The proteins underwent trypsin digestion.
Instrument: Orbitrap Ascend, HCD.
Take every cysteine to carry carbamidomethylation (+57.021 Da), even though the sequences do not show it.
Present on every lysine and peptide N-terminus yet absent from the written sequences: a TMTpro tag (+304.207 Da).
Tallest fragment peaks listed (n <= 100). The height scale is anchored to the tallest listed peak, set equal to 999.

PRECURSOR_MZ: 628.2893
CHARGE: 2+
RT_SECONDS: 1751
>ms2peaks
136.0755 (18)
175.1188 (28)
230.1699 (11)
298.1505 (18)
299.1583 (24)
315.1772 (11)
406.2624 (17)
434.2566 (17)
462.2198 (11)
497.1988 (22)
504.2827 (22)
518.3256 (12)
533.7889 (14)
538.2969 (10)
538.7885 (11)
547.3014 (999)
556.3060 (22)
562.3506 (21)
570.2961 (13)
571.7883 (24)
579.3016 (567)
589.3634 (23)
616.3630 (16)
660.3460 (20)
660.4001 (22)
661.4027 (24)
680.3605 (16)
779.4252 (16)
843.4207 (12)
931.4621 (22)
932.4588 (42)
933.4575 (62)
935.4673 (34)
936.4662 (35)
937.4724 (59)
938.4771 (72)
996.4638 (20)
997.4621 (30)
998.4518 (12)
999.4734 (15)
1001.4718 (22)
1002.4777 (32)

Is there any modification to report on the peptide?
Yes, the peptide carries oxidation on M2 and phosphorylation on S6.

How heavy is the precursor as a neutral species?
1254.564 Da, found by subtracting 1.00728 from the m/z and multiplying the difference by 2.

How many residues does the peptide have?
7 amino acid residues.

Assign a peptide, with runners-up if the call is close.
EM[+15.9949]VYAS[+79.9663]R (prob. 95%)

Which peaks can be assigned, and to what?
579.30 [prec-H3PO4++], 175.12 [y1], 136.08 [imm Y], 406.26 [a1], 434.26 [b1], 616.36 [b3-CH4SO], 680.36 [b3], 779.43 [b4-CH4SO], 843.42 [b4], 315.18 [y3-H3PO4]